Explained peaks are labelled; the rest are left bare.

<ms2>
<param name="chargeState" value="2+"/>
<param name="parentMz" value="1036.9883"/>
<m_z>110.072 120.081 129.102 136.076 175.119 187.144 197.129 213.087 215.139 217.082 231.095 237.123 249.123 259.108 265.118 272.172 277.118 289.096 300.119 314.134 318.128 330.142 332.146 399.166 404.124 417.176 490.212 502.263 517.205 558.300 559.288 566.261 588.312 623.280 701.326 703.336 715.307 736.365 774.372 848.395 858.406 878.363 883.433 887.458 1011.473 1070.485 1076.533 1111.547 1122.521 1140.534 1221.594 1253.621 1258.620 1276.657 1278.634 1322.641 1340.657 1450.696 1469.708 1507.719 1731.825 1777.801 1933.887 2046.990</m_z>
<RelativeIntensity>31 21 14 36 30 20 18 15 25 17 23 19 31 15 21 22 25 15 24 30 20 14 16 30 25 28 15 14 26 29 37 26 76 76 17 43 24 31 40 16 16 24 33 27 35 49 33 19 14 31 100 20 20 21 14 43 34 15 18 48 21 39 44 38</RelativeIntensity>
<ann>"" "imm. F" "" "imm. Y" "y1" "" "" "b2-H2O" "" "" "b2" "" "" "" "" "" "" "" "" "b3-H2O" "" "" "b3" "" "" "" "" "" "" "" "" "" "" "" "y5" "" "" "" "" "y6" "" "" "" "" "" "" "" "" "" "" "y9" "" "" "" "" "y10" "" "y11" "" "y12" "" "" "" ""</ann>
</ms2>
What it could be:
1) TETYAGQTPIYFSYFER (confidence 99%)
Formula: C97H133N21O30 | Calculated mass: 2071.9527 Da | Error: +4.5 ppm | Share of listed intensity explained: 23% | Precursor neutral mass: 2071.962 Da

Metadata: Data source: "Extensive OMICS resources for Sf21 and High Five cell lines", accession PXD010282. The study covers Spodoptera frugiperda and Trichoplusia ni. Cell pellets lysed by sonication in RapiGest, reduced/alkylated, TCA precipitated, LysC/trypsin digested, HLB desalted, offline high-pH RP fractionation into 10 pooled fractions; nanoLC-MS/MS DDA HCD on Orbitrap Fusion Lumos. The sample: strain: Sf21; material: cells; extract: tryptic peptides, high pH reversed-phase prefractionated; method: MaxQuant Andromeda peak list, HCD FTMS. The peptides result from digestion with trypsin. Fragment peaks have been charge-reduced to 1+ wherever their charge could be determined.